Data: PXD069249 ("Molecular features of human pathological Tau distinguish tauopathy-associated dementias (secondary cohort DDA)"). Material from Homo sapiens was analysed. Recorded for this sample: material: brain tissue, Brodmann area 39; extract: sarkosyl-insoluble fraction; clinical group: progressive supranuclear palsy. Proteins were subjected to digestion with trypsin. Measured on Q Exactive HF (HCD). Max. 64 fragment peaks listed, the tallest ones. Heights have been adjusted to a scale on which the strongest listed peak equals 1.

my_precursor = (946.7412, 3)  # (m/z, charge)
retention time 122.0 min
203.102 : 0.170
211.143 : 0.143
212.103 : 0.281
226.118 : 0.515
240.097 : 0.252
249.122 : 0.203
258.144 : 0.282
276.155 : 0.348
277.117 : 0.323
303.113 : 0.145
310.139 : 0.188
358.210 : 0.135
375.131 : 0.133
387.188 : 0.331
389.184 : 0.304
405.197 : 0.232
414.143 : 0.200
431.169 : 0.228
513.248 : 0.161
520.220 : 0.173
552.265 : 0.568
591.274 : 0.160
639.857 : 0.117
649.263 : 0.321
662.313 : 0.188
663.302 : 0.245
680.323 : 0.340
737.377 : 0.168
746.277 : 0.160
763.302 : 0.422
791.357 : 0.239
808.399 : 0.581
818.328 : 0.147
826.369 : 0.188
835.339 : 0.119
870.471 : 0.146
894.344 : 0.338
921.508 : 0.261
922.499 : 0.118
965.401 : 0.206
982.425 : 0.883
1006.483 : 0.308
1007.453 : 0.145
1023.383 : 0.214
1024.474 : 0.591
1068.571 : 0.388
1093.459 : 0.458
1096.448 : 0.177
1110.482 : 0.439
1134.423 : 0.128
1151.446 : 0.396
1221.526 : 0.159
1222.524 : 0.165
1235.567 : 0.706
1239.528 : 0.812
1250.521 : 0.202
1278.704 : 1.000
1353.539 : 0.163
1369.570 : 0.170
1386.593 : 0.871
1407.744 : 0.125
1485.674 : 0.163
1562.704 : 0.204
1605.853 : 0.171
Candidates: {"TTPQYMENMEQVFEQC[+71.0371]QQFEEK": "75%"}
Observed mass: 2837.202 Da
Peak assignments: 982.425 y7, 1386.593 y10, 1239.528 y9, 552.265 y4, 226.118 int(PQ), 1093.459 y8-NH3, 1110.482 y8, 763.302 int(PQYMEN), 276.155 y2, 680.323 y5, 387.188 y3-H2O, 277.117 int(FE), 649.263 int(PQYME), 389.184 int(PQY), 258.144 y2-H2O, 663.302 y5-NH3, 791.357 y6-NH3, 405.197 y3, 431.169 int(QC[+71.0371]Q), 965.401 b8, 249.122 int(FE-CO), 662.313 y5-H2O, 1096.448 b9, 520.220 int(PQYM), 203.102 b2, 1369.570 y10-NH3, 1222.524 y9-H2O iso1, 1353.539 b11, 1485.674 y11, 591.274 b5, 1221.526 y9-H2O, 303.113 int(QC[+71.0371]), 375.131 int(MEN)